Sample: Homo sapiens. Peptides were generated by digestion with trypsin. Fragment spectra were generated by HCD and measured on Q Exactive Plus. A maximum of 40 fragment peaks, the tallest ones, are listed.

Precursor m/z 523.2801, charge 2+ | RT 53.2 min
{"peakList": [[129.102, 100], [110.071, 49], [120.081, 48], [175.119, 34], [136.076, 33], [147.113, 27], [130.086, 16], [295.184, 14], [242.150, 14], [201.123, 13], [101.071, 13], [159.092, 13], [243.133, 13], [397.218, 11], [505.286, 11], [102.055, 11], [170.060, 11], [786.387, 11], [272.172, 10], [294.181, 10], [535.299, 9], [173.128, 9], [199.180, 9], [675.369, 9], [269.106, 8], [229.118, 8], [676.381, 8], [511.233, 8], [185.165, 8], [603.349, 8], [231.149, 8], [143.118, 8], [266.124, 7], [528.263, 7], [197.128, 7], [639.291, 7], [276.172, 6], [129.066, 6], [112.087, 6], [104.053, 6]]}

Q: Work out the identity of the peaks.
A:
y3+ 397.218
y4+ 528.263
b2+ 276.172
b6+ 786.387
y2-H2O+ 242.150
y2-NH3+ 243.133
y4-NH3+ 511.233
y5-H2O+ 639.291
imm(Q) 101.071
imm(E) 102.055
imm(M) 104.053
imm(H) 110.071
imm(F) 120.081

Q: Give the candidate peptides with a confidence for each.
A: KFLEMHQL
Assignment confidence: 99%
Lower-ranked matches: none close

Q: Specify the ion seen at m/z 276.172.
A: Identity of m/z 276.172: b2+ - the first 2 residues (KF), charge 1+.